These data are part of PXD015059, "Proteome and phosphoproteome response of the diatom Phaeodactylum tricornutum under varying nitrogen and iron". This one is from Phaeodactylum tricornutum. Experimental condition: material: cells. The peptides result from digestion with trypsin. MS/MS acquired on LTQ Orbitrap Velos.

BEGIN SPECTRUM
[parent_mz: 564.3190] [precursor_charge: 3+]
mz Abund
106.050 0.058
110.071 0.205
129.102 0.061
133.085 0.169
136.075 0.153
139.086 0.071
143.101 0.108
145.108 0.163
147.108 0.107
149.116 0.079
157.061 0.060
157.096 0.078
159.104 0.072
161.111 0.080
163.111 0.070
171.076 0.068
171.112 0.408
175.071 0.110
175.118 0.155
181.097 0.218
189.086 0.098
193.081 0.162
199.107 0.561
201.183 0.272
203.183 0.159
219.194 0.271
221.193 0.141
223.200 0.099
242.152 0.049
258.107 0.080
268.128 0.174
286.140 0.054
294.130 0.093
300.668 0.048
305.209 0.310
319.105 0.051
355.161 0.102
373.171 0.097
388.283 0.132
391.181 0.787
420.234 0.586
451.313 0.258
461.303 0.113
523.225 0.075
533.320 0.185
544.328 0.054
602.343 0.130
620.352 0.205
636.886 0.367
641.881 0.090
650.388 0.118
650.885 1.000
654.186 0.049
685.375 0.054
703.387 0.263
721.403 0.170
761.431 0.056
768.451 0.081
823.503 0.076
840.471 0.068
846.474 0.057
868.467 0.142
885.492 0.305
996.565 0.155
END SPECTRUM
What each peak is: 106.050 is y_1 | 175.071 is y_2-18 | 193.081 is y_2 | 268.128 is internal PTS-18 | 286.140 is internal PTS | 294.130 is y_3 | 305.209 is cleaved tag | 373.171 is y_4-18 | 391.181 is y_4 | 420.234 is b_1 | 533.320 is b_2 | 602.343 is b_3-18 | 620.352 is b_3 | 641.881 is b_6-18^2 | 650.885 is b_6^2 | 703.387 is b_4-18 | 721.403 is b_4 | 768.451 is internal STFK[+304.2054] | 840.471 is a_5 | 868.467 is b_5
Candidate peptides:
  [+304.2054]-DLSTFK[+304.2054]PTSS - 99%
Theoretical neutral mass: 1689.9399 Da | Intensity explained: 44% | Bonds covered: 9 of 9 | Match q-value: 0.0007 | From protein: Uncharacterized protein (PHATRDRAFT_31811, B7FPE7) | Location: 395-404 | Protein's organism: Phaeodactylum tricornutum | Observed mass: 1689.935 Da | Residues whose order the peaks leave open: none